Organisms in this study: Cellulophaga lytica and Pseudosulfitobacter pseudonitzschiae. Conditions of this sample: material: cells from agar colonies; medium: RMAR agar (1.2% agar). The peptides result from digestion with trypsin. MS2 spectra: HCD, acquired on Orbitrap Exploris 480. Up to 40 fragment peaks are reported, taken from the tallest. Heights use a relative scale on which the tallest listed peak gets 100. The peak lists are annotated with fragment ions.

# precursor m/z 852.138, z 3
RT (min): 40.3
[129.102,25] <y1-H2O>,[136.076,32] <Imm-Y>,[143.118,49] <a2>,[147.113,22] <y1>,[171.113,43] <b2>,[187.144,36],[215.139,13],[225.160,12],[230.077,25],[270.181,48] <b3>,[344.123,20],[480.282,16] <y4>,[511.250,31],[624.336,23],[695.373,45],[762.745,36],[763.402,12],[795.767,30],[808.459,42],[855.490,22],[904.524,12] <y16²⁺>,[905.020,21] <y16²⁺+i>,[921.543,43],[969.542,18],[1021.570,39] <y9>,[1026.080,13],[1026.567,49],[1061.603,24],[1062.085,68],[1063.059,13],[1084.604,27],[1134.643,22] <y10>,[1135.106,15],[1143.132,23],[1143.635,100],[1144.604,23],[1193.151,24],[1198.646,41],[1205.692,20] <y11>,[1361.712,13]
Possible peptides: {"GLVYANEVFKDIAIGDKQIGYIK": "90%"}
Modified residues: none; Chemical formula: C119H188N28O34; Explained intensity: 29%; Bonds covered: 8 of 22; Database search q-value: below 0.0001; Precursor neutral mass: 2553.392 Da; Residues whose order the peaks leave open: G1-L2, Y4-E7, V8-I12, G15-I19, G20-I22